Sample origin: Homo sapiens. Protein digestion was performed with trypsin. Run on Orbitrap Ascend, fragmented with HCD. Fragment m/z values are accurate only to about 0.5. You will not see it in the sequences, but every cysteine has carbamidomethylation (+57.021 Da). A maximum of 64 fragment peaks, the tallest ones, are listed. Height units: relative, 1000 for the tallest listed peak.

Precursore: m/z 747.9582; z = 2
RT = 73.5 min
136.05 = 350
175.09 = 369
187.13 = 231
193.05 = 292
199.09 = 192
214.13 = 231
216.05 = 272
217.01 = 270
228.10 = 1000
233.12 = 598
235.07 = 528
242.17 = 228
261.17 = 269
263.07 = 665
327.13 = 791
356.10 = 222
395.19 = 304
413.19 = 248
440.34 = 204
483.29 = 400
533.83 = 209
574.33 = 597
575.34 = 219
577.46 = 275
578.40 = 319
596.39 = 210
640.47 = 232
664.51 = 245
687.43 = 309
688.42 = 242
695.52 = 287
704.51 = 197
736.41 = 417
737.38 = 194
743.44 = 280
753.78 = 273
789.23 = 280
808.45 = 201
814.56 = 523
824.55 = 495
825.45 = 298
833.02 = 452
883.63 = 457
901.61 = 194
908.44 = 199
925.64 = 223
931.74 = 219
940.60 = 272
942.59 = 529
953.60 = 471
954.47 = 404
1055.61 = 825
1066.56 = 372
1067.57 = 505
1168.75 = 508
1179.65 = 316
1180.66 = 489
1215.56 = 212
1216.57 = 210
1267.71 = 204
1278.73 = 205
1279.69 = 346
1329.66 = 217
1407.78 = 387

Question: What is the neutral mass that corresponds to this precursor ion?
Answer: Take the m/z, subtract 1.00728, multiply what remains by 2, and you get 1493.902 Da.

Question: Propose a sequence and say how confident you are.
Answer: INVLLQAFISQLK[Label:13C(6)15N(2)]
ID confidence: 0.99

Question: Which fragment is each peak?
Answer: 483.29 is y4; 596.39 is y5; 743.44 is y6; 814.56 is y7; 942.59 is y8; 1055.61 is y9; 1168.75 is y10; 1267.71 is y11; 228.10 is b2; 327.13 is b3; 440.34 is b4; 578.40 is y5-H2O

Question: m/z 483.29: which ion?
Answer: The annotation at m/z 483.29 is y4, which stands for the last 4 residues (SQLK), charge 1+.

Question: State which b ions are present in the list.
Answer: b2, b3 and b4.

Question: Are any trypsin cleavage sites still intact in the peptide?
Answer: Missed cleavages: none.

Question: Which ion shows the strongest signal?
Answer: Ion: b2. m/z: 228.10. Corresponds to the first 2 residues (IN), charge 1+.